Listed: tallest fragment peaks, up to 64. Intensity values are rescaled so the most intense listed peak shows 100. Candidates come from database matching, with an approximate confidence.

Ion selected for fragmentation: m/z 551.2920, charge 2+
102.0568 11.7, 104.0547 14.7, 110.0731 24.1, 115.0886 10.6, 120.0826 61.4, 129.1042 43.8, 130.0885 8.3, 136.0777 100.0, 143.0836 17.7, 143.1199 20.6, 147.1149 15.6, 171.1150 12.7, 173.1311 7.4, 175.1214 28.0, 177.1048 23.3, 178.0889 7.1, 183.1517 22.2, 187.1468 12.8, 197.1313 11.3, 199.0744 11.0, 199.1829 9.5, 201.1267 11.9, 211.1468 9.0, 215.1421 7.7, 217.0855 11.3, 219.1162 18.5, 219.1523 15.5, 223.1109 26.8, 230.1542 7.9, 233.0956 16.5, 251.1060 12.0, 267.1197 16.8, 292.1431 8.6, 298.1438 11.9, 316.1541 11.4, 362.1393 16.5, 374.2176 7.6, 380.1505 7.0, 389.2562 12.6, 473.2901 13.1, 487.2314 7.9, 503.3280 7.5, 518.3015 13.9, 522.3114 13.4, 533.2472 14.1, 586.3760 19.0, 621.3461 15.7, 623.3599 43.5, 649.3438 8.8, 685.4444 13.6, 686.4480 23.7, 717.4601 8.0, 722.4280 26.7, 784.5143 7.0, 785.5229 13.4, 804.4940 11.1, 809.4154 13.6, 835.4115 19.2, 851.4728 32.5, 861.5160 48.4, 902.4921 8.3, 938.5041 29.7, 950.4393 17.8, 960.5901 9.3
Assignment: YSEVTSFIR
Estimated confidence: 0.99
Also possible: none in contention
Modified residues: none; Formula: C50H76N12O16; Theoretical neutral mass: 1100.5502 Da; Precursor error: +17.4 ppm; Bond coverage: 6 of 8; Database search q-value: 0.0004; Taxon: Carnobacterium maltaromaticum; Observed mass: 1100.569 Da
Assigned peaks:
Imm-Y	136.0777
Imm-F	120.0826
y5	623.3599
y7	851.4728
y8	938.5041
y1	175.1214
a2	223.1109
y6	722.4280
b2-H2O	233.0956
b3-H2O	362.1393
y4	522.3114
b2	251.1060
Imm-E	102.0568
b3	380.1505
Likely co-fragmented peptide: ESVVVLVAQR, 2+, precursor 550.33. Ions: b2 217.0855, b3 316.1541, y3 374.2176, y4 473.2901, y5 586.3760, y6 685.4444, y7 784.5143

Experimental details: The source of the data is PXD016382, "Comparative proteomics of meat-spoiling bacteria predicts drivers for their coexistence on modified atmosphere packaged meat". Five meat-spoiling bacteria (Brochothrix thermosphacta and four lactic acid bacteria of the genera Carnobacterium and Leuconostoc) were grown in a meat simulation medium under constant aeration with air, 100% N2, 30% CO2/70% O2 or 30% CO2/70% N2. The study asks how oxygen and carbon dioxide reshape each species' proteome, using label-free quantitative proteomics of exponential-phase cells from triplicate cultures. The sample: material: bacterial cells; medium: meat simulation medium; time: exponential growth phase. The protease used was trypsin. Instrument and fragmentation method: Q Exactive HF-X, HCD.